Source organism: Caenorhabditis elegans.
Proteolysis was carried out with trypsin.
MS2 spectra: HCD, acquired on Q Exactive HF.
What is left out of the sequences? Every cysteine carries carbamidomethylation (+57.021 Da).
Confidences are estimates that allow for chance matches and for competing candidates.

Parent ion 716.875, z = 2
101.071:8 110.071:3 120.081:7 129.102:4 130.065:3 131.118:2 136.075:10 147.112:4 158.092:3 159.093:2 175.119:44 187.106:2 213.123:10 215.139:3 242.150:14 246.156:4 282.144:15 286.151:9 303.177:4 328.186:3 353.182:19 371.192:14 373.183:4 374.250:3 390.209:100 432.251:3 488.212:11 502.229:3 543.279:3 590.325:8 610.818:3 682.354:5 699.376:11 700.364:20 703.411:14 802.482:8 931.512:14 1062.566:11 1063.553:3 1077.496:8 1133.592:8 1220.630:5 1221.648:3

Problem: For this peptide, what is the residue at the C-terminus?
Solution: R = arginine.

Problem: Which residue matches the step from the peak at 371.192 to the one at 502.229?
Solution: Gap 131.037: methionine (M), residue mass 131.040.

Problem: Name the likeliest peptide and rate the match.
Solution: (ac)-AVSAMEVLSEAKR
Conf.: 99%
Other candidates: none

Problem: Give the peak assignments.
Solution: y_1-NH3 (158.092); y_1 (175.119); internal-VS (187.106); b_2 (213.123); b_3-H2O (282.144); b_4-H2O (353.182); b_4 (371.192); y_3 (374.250); b_5 (502.229); y_5 (590.325); y_11++ (610.818); y_6 (703.411); y_7 (802.482); y_8 (931.512); y_9 (1062.566); y_10 (1133.592); y_11 (1220.630)